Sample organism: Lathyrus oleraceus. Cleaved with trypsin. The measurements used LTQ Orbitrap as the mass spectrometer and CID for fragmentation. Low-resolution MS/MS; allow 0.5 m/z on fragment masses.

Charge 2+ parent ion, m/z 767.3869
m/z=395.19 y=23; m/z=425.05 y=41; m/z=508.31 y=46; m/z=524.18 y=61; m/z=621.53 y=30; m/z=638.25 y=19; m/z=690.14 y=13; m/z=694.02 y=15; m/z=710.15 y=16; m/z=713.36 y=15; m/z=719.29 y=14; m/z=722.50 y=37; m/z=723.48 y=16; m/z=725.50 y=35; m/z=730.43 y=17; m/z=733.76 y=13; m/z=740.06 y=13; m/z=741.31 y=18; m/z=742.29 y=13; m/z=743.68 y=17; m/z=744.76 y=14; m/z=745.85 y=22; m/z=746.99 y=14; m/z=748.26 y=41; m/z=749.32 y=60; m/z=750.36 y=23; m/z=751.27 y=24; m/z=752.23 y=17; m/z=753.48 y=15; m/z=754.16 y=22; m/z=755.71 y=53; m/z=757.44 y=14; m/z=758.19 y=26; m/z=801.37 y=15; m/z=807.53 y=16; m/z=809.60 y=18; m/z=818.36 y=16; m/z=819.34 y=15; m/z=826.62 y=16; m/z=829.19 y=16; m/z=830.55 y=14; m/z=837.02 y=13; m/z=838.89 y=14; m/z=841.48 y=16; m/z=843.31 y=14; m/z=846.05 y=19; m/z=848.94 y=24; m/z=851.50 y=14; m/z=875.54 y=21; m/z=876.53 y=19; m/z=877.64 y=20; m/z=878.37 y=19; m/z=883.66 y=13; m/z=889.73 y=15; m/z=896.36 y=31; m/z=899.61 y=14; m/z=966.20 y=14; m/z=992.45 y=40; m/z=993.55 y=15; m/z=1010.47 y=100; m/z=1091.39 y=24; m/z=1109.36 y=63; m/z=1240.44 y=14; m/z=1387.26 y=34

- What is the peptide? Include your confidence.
  [Gln->pyro-Glu]-QEALVNSSWELFK
Probability: 99%
Other contenders: none found

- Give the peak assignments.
  722.50	y5
896.36	y7
1010.47	y8
1109.36	y9
425.05	b4
524.18	b5
638.25	b6
725.50	b7
1240.44	b11
878.37	y7-18
758.19	p-18^2
723.48	y5 M+1